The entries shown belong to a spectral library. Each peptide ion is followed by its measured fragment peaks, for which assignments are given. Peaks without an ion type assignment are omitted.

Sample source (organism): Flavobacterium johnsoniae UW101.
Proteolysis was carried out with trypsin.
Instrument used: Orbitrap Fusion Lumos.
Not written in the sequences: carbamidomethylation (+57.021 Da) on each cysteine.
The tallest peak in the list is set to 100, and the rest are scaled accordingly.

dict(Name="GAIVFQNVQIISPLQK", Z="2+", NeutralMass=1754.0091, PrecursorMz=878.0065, peaks={183.149: (18.4, "int. PL-CO"), 211.143: (19.3, "int. PL"), 228.133: (21.4, "int. VQ"), 242.149: (87.1, "b3"), 243.107: (10.2, "int. QN"), 257.159: (19.2, "y2-H2O"), 258.144: (40.8, "y2-NH3"), 275.171: (22.9, "y2"), 276.133: (39.9, "int. FQ"), 339.201: (34.6, "int. PLQ"), 341.217: (33.8, "b4"), 342.176: (25.9, "int. QNV"), 388.254: (16.3, "y3"), 390.176: (19.9, "int. FQN"), 485.306: (100.0, "y4"), 489.243: (10.6, "int. VFQN"), 572.338: (83.9, "y5"), 685.422: (32.3, "y6"), 798.508: (23.0, "y7"), 909.533: (24.8, "y8-NH3"), 926.562: (24.4, "y8"), 1139.671: (21.1, "y10"), 1267.727: (11.6, "y11")})
Est. probability: 99%

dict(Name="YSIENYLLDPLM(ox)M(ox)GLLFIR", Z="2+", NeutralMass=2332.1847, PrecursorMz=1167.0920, peaks={175.118: (13.4, "y1"), 233.091: (14.4, "b2-H2O"), 251.102: (11.3, "b2"), 346.174: (17.8, "b3-H2O"), 357.175: (9.2, "int. IEN"), 389.143: (12.7, "int. ENY-H2O"), 391.195: (12.6, "int. NYL"), 407.154: (17.8, "int. ENY"), 435.269: (15.5, "y3"), 475.216: (12.2, "b4-H2O"), 520.238: (8.0, "int. IENY"), 548.352: (11.7, "y4"), 589.258: (12.5, "b5-H2O"), 590.244: (12.7, "b5-NH3"), 607.269: (10.6, "b5"), 718.456: (11.7, "y6"), 770.332: (7.0, "b6"), 801.493: (9.8, "y7-CH4SO"), 1158.661: (100.0, "y10-CH4SO"), 1222.658: (27.0, "y10"), 1273.687: (35.6, "y11-CH4SO"), 1337.688: (8.5, "y11"), 1338.687: (8.9, "y11 isotope"), 1386.770: (19.4, "y12-CH4SO"), 1499.853: (15.8, "y13-CH4SO")})
Est. probability: 99%

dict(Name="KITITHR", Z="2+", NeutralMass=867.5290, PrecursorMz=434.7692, peaks={101.106: (4.0, "a1"), 110.070: (5.7, "imm H"), 158.091: (1.8, "y1-NH3"), 175.118: (19.6, "y1"), 187.143: (2.5, "int. IT-CO"), 214.190: (3.7, "a2"), 215.138: (2.1, "int. IT"), 224.175: (4.0, "b2-H2O"), 225.159: (3.0, "b2-NH3"), 239.113: (2.5, "int. TH"), 242.185: (4.6, "b2"), 295.150: (3.8, "y2-NH3"), 312.177: (3.6, "y2"), 315.238: (1.2, "a3"), 396.197: (5.1, "y3-NH3"), 413.223: (11.0, "y3"), 426.259: (2.4, "precursor-NH3++"), 453.244: (1.1, "int. TITH"), 526.306: (12.9, "y4"), 609.343: (3.8, "y5-H2O"), 610.328: (6.9, "y5-NH3"), 627.353: (100.0, "y5"), 722.426: (3.3, "y6-H2O"), 723.415: (2.6, "y6-NH3"), 740.436: (37.7, "y6")})
Est. probability: 99%